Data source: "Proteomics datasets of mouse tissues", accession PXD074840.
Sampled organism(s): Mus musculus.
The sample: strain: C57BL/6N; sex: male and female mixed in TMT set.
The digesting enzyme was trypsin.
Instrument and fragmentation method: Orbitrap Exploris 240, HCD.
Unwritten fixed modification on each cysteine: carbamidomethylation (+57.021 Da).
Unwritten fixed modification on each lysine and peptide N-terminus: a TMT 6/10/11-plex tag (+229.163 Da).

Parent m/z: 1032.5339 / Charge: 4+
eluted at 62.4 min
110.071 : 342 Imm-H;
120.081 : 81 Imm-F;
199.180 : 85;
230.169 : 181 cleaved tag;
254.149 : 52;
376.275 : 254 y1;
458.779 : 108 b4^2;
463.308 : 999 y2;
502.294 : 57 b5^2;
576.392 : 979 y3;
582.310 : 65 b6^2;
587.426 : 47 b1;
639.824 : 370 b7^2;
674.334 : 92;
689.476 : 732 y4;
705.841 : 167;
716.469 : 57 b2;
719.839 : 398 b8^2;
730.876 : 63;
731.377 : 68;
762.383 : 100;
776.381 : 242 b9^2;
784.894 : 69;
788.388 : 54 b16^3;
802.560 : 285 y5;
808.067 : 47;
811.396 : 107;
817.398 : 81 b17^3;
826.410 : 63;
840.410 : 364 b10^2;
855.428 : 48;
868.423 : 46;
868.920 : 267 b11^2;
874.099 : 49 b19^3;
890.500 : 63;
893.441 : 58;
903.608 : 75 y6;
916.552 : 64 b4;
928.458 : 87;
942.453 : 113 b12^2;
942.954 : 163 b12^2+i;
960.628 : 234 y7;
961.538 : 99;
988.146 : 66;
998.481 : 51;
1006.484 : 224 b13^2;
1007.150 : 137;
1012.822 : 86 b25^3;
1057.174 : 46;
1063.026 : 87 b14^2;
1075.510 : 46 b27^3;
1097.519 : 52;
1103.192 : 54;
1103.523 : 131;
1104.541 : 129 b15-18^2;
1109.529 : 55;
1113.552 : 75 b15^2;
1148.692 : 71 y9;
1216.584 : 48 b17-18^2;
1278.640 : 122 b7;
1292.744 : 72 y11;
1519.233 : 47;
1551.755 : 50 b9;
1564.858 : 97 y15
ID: KEAESCDCLQGFQLTHSLGGGTGSGMGTLLISK, confident
Mods: only the fixed ones; Chemical formula: C167[13C]12H295N44[15N]3O57S3; Intensity explained: 80%; Bonds covered: 28 of 32; Measured neutral mass: 4126.106 Da; Residues whose order the peaks leave open: A3-E4, G20-T22, G23-S24